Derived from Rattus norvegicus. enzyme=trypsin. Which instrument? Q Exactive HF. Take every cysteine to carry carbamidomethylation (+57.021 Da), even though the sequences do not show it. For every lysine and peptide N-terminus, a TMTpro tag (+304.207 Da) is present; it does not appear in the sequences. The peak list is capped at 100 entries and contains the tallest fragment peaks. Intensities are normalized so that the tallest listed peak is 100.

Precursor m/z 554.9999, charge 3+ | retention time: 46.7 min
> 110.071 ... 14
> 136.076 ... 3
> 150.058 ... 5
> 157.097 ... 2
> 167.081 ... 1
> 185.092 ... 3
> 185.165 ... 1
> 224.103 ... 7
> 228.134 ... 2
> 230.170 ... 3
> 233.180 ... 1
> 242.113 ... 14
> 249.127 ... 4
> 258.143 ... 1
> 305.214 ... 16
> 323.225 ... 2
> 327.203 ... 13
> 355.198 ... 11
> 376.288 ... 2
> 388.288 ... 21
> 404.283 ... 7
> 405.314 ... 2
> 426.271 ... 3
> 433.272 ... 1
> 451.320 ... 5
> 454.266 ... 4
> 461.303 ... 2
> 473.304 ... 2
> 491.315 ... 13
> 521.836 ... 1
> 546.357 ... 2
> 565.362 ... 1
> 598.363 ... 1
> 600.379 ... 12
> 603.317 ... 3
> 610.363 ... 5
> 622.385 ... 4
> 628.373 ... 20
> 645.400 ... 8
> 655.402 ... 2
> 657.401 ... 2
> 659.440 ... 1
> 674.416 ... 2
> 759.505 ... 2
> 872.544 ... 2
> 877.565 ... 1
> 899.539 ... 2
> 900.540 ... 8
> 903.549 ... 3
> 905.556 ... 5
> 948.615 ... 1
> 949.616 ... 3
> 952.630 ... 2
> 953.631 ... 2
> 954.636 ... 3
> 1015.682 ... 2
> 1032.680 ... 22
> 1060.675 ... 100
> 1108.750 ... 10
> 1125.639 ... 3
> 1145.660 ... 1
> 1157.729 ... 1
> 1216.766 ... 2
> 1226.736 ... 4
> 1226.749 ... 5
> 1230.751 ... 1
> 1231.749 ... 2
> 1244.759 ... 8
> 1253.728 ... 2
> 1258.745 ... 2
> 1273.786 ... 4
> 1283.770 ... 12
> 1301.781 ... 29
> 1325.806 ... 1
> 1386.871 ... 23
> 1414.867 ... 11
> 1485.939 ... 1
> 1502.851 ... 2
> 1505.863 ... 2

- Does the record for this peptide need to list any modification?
  No, none.

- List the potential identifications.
  VSHKPSGLVM
ID confidence: almost certain, 99%

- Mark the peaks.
  110.071 is Imm-H; 150.058 is y1; 157.097 is internal-PS-28; 167.081 is internal-PS-18; 185.092 is internal-PS; 224.103 is internal-PSG-18; 242.113 is internal-PSG; 249.127 is y2; 258.143 is internal-SGL; 305.214 is intact tag; 355.198 is internal-PSGL; 376.288 is a1; 404.283 is b1; 454.266 is internal-PSGLV; 473.304 is b2-18; 491.315 is b2; 521.836 is b4-18^2; 600.379 is a3; 603.317 is y6; 610.363 is b3-18; 628.373 is b3; 657.401 is internal-SHK; 674.416 is internal-KPSG; 1032.680 is a4; 1060.675 is b4; 1157.729 is b5; 1216.766 is a6; 1226.749 is b6-18; 1244.759 is b6; 1273.786 is a7; 1283.770 is b7-18; 1301.781 is b7; 1386.871 is a8; 1414.867 is b8

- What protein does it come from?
  Dual specificity mitogen-activated protein kinase kinase 1 (Map2k1, Q01986), residues 85 to 94.

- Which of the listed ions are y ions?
  y1, y2 and y6.

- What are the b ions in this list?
  b1, b2, b3, b4, b5, b6, b7 and b8.

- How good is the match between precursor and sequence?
  A theoretical m/z of 555.0001 puts the error at -0.3 ppm.